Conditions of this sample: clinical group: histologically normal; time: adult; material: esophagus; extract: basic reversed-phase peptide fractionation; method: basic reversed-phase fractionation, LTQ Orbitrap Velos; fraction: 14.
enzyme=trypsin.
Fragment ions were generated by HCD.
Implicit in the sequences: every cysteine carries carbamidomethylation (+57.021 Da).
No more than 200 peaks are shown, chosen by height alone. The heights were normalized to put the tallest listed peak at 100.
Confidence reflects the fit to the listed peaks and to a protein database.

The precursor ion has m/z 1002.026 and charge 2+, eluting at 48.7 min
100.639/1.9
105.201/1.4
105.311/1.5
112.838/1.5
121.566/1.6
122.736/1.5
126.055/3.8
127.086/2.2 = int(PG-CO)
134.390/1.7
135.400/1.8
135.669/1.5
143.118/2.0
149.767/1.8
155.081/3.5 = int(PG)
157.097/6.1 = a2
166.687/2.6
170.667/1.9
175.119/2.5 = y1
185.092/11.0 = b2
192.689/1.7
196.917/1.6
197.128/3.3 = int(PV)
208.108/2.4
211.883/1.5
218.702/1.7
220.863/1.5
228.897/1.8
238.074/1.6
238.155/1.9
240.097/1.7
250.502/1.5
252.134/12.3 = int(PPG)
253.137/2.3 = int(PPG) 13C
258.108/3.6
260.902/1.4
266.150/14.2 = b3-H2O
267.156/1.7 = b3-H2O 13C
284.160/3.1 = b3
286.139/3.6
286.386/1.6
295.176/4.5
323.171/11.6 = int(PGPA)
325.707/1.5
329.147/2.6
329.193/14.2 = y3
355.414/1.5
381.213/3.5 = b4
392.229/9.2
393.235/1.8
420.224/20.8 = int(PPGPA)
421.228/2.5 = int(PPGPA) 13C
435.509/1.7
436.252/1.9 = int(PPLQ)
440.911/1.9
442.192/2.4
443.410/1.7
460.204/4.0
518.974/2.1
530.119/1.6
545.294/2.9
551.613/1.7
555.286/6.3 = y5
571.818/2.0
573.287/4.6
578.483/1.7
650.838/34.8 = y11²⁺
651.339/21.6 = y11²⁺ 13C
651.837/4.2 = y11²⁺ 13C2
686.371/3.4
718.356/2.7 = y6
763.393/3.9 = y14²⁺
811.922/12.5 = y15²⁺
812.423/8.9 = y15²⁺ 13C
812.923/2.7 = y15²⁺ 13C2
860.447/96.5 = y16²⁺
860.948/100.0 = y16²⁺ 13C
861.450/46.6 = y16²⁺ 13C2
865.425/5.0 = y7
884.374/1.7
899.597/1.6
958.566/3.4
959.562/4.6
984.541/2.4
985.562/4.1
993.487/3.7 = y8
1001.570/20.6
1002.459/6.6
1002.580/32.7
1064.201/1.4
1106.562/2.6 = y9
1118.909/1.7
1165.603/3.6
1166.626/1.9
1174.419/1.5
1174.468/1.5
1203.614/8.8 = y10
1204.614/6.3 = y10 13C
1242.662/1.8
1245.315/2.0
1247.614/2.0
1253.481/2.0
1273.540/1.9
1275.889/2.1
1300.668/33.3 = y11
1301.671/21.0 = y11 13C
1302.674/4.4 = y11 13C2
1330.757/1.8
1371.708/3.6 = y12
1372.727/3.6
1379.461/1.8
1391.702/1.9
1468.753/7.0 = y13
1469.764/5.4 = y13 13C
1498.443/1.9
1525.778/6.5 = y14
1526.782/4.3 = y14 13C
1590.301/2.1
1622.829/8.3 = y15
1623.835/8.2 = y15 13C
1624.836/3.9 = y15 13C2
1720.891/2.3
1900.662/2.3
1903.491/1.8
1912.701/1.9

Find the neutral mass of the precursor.
It is 2002.037 Da, since (m/z − 1.00728) × 2 gives that value.

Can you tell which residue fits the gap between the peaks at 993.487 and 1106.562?
Spacing 113.075 -> leucine or isoleucine (L/I), residue mass 113.084.

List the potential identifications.
SPVPPGPAPPLQFYPQ(+0.98)GPR, high

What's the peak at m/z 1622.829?
That's y15 at m/z 1622.829, in other words the last 15 residues (PGPAPPLQFYPQGPR), charge 1+.

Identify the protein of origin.
Amine oxidase [copper-containing] 3 (AOC3, Q16853), residues 304 to 322.

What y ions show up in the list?
y1, y3, y5, y6, y7, y8, y9, y10, y11, y12, y13, y14, y15 and y16.